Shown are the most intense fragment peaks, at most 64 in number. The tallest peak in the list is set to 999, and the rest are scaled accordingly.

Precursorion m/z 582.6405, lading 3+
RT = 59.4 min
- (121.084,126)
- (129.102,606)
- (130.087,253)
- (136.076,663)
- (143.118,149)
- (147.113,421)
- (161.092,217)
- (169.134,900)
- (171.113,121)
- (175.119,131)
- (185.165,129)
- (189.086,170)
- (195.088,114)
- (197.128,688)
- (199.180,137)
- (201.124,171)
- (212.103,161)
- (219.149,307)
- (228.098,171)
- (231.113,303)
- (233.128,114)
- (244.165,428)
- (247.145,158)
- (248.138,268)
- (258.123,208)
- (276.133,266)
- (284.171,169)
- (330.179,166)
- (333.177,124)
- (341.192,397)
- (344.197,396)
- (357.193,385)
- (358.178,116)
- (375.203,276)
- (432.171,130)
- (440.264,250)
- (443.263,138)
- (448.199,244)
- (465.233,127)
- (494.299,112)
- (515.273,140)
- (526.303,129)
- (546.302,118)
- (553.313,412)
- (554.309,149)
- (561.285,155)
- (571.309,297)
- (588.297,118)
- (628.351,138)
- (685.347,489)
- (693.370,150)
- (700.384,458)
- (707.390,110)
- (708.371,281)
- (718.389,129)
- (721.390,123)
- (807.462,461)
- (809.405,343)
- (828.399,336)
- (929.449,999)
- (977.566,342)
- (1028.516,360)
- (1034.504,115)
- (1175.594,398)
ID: QFVPVFITENMVGHK
Probability: 99%
Close rivals: -
PTMs: none; Theoretical neutral mass: 1744.8971 Da; Error: +1.5 ppm; Cleavages seen: 10 of 14; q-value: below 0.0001; Measured neutral mass: 1744.900 Da; Order taken from the database: Q1-F2, P4-V5, I7-E9
Annotated peaks:
- (121.084,126) = unassigned
- (129.102,606) = y1-H2O
- (130.087,253) = y1-NH3
- (136.076,663) = unassigned
- (143.118,149) = unassigned
- (147.113,421) = y1
- (161.092,217) = unassigned
- (169.134,900) = unassigned
- (171.113,121) = unassigned
- (175.119,131) = unassigned
- (185.165,129) = unassigned
- (189.086,170) = unassigned
- (195.088,114) = unassigned
- (197.128,688) = unassigned
- (199.180,137) = unassigned
- (201.124,171) = unassigned
- (212.103,161) = unassigned
- (219.149,307) = unassigned
- (228.098,171) = unassigned
- (231.113,303) = unassigned
- (233.128,114) = unassigned
- (244.165,428) = unassigned
- (247.145,158) = unassigned
- (248.138,268) = a2
- (258.123,208) = b2-H2O
- (276.133,266) = b2
- (284.171,169) = y2
- (330.179,166) = unassigned
- (333.177,124) = unassigned
- (341.192,397) = y3
- (344.197,396) = internal FVP
- (357.193,385) = b3-H2O
- (358.178,116) = b3-NH3
- (375.203,276) = b3
- (432.171,130) = unassigned
- (440.264,250) = y4
- (443.263,138) = internal FVPV
- (448.199,244) = unassigned
- (465.233,127) = unassigned
- (494.299,112) = unassigned
- (515.273,140) = unassigned
- (526.303,129) = unassigned
- (546.302,118) = unassigned
- (553.313,412) = b5-H2O
- (554.309,149) = unassigned
- (561.285,155) = unassigned
- (571.309,297) = y5
- (588.297,118) = y10++
- (628.351,138) = unassigned
- (685.347,489) = y6
- (693.370,150) = unassigned
- (700.384,458) = b6-H2O
- (707.390,110) = unassigned
- (708.371,281) = unassigned
- (718.389,129) = b6
- (721.390,123) = unassigned
- (807.462,461) = unassigned
- (809.405,343) = unassigned
- (828.399,336) = unassigned
- (929.449,999) = unassigned
- (977.566,342) = unassigned
- (1028.516,360) = y9
- (1034.504,115) = unassigned
- (1175.594,398) = b10

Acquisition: Sample source (organism): Maribacter sp. MAR_2009_72. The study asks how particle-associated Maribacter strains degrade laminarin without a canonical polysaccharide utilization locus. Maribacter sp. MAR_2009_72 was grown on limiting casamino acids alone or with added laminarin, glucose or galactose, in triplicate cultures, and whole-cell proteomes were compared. Recorded for this sample: strain: MAR_2009_72 (DSM 29384); material: cells; medium: HaHa_100V with 0.3 g/L casamino acids; treatment: galactose; dose: 2 g/L; time: harvest at OD600 0.25. Digested with trypsin. Acquisition details: instrument Q Exactive HF, fragmentation HCD.